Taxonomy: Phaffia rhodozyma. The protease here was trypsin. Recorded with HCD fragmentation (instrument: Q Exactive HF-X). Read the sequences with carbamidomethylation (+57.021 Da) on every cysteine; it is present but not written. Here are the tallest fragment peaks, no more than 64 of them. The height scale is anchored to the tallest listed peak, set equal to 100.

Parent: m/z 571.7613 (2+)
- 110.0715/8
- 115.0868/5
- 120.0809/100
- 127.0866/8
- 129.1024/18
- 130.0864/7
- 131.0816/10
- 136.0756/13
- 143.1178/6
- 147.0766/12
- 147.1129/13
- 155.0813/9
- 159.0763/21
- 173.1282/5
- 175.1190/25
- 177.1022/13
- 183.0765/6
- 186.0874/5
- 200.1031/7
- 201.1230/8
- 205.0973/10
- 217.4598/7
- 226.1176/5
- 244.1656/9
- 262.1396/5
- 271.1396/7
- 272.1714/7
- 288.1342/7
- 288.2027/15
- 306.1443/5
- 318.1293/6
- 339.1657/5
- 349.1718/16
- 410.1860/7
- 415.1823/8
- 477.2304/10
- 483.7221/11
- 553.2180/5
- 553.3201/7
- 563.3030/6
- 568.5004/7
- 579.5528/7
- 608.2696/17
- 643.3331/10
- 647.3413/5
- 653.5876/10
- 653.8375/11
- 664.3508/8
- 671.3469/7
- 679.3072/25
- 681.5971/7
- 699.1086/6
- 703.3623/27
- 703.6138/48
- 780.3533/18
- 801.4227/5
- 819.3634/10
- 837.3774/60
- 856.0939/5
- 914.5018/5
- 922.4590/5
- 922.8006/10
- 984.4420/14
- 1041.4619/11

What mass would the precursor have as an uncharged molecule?
1141.508 Da, from (m/z − 1.00728) × 2.

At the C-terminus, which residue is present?
K, lysine.

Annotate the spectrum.
120.0809 = immonium F, 837.3774 = y8, 679.3072 = y6, 159.0763 = b2, 780.3533 = y7, 129.1024 = y1-H2O, 608.2696 = y5, 349.1718 = y3, 984.4420 = y9, 147.1129 = y1, 177.1022 = internal GF-CO, 483.7221 = y9-H2O^2, 1041.4619 = y10, 819.3634 = y8-H2O, 205.0973 = internal GF, 131.0816 = a2, 477.2304 = y4, 288.1342 = b3-H2O, 130.0864 = y1-NH3, 410.1860 = y8-H2O^2, 306.1443 = b3, 262.1396 = y2

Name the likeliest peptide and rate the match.
TGFGTAMQSDK
ID confidence: 99%